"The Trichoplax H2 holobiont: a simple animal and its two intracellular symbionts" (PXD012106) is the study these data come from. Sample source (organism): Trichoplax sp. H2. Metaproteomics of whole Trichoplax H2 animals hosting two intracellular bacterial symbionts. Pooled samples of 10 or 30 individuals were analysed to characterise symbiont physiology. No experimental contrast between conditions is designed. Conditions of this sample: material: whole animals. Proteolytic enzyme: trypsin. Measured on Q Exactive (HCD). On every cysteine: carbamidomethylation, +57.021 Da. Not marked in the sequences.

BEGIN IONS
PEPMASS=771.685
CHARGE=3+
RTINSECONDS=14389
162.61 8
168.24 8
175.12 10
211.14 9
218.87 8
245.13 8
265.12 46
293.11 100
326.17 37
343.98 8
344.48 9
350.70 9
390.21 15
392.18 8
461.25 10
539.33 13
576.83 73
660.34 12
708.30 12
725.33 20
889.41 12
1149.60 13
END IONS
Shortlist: {"YEVPIDFPTM[+15.9949]NTNDQAATNR": "90%"}
Calculated monoisotopic mass: 2312.0379 Da
Matched intensity: 64%
Backbone bonds with an ion: 8 of 19
Order not shown by the fragments: Y1-E2, P4-F7, P8-T12, N13-D14, Q15-A16, T18-N19
Peaks accounted for:
175.12  y1
211.14  PI internal
245.13  FP internal
265.12  a2
293.11  b2
326.17  EVP internal
390.21  y3
392.18  b3
461.25  y4
660.34  y6
725.33  y13^2
889.41  y8